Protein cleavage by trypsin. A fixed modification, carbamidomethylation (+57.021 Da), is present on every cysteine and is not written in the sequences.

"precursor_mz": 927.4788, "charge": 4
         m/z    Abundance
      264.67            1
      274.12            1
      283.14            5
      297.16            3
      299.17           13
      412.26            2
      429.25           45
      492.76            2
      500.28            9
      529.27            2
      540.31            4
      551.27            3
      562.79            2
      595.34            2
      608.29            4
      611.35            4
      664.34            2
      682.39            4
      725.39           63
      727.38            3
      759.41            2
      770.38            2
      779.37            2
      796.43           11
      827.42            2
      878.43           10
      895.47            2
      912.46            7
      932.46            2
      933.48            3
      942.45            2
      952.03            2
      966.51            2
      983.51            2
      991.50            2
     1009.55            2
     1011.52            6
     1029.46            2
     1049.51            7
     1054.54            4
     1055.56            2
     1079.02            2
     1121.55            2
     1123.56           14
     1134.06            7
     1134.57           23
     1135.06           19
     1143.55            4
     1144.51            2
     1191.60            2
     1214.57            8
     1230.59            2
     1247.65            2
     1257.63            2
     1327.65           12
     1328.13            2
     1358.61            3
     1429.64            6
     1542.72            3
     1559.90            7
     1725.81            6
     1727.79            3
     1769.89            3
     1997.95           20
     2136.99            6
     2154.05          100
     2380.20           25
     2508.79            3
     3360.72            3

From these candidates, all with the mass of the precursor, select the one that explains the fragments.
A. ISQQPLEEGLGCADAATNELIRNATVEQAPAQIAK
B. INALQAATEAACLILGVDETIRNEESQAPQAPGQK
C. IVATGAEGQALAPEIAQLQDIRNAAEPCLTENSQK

B, namely INALQAATEAACLILGVDETIRNEESQAPQAPGQK. The b and y ions that match come to 1 for A, 21 for B and 2 for C.

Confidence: 0.90
Ions assigned: 274.12 (int(CL)) | 283.14 (int(PGQ)) | 297.16 (int(QAP)) | 299.17 (b3) | 412.26 (b4) | 429.25 (y4) | 500.28 (y5) | 540.31 (b5) | 611.35 (b6) | 682.39 (b7) | 725.39 (y7) | 770.38 (y14 2+) | 796.43 (y8) | 912.46 (b9) | 932.46 (y26 3+) | 966.51 (b10-NH3) | 983.51 (b10) | 1011.52 (y10) | 1054.54 (b11) | 1123.56 (y11-NH3) | 1134.06 (y21 2+) | 1214.57 (b12) | 1327.65 (b13) | 1997.95 (y18) | 2136.99 (y20-NH3) | 2154.05 (y20) | 2380.20 (y22)